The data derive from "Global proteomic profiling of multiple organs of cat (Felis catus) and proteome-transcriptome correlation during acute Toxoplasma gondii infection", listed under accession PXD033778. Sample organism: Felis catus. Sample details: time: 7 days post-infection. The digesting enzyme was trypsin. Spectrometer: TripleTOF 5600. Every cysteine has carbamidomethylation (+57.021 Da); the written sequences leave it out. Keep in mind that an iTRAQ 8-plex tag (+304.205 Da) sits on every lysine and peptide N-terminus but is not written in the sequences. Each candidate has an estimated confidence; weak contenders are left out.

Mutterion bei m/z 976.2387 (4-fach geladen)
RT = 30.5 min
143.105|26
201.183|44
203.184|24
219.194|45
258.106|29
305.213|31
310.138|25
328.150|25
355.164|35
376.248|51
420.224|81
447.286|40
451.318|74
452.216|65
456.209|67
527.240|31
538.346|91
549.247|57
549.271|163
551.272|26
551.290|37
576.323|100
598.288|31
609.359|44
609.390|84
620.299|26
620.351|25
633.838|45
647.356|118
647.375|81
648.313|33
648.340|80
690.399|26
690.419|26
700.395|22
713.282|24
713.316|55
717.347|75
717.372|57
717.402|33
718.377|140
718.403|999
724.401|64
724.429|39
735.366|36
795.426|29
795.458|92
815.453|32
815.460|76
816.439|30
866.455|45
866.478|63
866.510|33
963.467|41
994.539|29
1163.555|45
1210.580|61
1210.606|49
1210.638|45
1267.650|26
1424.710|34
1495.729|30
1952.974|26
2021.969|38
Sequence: AAEAAPPPQEVSVEAEPTEQAADVSEQAADASK (prob. 99%)
Calculated mass: 3900.9326 Da
Precursor mass error: -1.8 ppm
Intensity explained: 57%
Bond coverage: 17 of 32
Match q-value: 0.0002
From protein: DBC1/CARP1 catalytically inactive NUDIX hydrolase domain-containing protein (CCAR2, A0ABI8A8M2)
Organism: Felis catus
Order taken from the database: P7-E16, P17-A21, D23-V24, S25-E26
Marked peaks: 258.106 int(QE) | 305.213 intact tag | 310.138 int(EPT-H2O) | 328.150 int(EPT) | 376.248 b1+ | 420.224 int(PPPQ) | 447.286 b2+ | 451.318 y1+ | 452.216 int(PPQE) | 456.209 int(PTEQ) | 527.240 int(PTEQA) | 538.346 y2+ | 576.323 b3+ | 609.390 y3+ | 647.375 b4+ | 700.395 b5-H2O+ | 718.403 b5+ | 724.401 y4+ | 795.458 y5+ | 815.460 b6+ | 866.478 y6+ | 994.539 y7+ | 1210.606 y9+ | 1424.710 y11+ | 1495.729 y12+ | 2021.969 y17+